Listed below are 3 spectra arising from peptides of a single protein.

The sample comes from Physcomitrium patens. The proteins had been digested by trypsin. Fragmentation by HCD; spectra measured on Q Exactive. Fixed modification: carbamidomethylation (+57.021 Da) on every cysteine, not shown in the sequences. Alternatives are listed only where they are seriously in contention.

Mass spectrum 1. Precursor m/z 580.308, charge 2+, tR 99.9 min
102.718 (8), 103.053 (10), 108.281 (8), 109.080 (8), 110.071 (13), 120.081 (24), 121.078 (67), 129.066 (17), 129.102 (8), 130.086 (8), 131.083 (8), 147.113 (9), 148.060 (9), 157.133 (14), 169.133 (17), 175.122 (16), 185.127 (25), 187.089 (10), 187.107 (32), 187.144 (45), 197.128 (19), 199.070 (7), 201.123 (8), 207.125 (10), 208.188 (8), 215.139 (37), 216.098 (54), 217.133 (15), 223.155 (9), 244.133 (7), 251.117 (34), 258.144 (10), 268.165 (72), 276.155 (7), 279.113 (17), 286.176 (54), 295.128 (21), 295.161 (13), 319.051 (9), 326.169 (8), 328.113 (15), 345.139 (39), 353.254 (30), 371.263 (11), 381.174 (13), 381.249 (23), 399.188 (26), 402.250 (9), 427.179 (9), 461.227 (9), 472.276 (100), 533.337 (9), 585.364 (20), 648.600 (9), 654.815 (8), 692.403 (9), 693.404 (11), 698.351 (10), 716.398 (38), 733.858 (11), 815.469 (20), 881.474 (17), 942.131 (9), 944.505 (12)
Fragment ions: {"147.113": "y1", "276.155": "y2", "472.276": "y4", "585.364": "y5", "716.398": "y6", "815.469": "y7", "944.505": "y8", "216.098": "b2", "345.139": "b3", "129.102": "y1-H2O", "130.086": "y1-NH3", "258.144": "y2-H2O", "199.070": "b2-NH3", "328.113": "b3-NH3", "427.179": "b4-NH3", "326.169": "PVE internal"}
Putative IDs: {"TNEVMIPVEK": "99%"}

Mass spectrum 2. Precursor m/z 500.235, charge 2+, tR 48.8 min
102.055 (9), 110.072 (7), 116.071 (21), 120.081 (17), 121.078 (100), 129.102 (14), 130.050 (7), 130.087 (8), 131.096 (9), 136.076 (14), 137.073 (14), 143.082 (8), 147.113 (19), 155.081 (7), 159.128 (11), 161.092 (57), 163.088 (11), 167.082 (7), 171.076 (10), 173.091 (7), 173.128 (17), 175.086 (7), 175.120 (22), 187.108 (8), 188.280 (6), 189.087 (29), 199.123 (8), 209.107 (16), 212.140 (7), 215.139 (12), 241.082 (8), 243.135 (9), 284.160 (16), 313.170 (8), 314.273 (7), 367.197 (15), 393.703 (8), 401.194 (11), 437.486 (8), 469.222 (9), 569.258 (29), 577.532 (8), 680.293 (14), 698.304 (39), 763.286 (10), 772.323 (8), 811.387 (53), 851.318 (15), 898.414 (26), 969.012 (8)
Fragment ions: {"147.113": "y1", "367.197": "y3", "569.258": "y5", "698.304": "y6", "811.387": "y7", "898.414": "y8", "189.087": "b2", "129.102": "y1-H2O", "130.087": "y1-NH3", "680.293": "y6-H2O", "171.076": "b2-H2O", "284.160": "b3-H2O", "161.092": "a2", "215.139": "LE-CO internal", "243.135": "LE internal", "102.055": "imm(E)", "136.076": "imm(Y)"}
Putative IDs: {"TSLESDGYK": "99%"}

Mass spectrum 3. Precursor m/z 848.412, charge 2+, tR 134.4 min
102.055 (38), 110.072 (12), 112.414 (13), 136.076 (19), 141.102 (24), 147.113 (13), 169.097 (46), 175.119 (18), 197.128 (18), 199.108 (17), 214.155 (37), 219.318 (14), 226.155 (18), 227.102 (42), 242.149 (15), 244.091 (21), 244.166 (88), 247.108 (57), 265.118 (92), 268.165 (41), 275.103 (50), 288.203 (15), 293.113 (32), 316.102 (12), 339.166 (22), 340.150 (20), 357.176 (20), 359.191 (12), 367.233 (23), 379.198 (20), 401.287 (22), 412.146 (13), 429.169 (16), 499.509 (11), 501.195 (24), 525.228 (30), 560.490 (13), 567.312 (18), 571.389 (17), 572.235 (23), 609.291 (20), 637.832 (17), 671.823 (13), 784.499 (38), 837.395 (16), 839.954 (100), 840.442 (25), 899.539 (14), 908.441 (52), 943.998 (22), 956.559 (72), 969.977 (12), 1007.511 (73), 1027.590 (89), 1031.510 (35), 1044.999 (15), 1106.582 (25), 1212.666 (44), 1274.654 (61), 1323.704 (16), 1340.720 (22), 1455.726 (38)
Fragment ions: {"147.113": "y1", "244.166": "y2", "359.191": "y3", "609.291": "y5", "837.395": "y7", "908.441": "y8", "1007.511": "y9", "1106.582": "y10", "1274.654": "y12", "637.832": "y12^2", "293.113": "b2", "226.155": "y2-H2O", "275.103": "b2-H2O", "501.195": "b4-H2O", "572.235": "b5-H2O", "102.055": "a1", "265.118": "a2", "268.165": "PAV internal", "367.233": "PAVV internal", "567.312": "PAVVAE internal", "136.076": "imm(Y)"}
Putative IDs: {"EYEPAVVAEVSYDPK": "99%"}
Likely interfering peptide: QLDQGQAGDNVGLLIR/2 at m/z 848.96, with y1 175.119, b2 242.149, y2 288.203, b3 357.176, y3 401.287, y5 571.389, y7 784.499, y9 956.559, y10 1027.590, y12 1212.666, y13 1340.720

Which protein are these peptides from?
SOUL heme-binding protein (LOC112277005, A9RNA0).

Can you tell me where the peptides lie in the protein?
EYEPAVVAEVSYDPK (28-42), TSLESDGYK (171-179), TNEVMIPVEK (200-209).

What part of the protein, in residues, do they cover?
16%, that is 34 of 211 residues.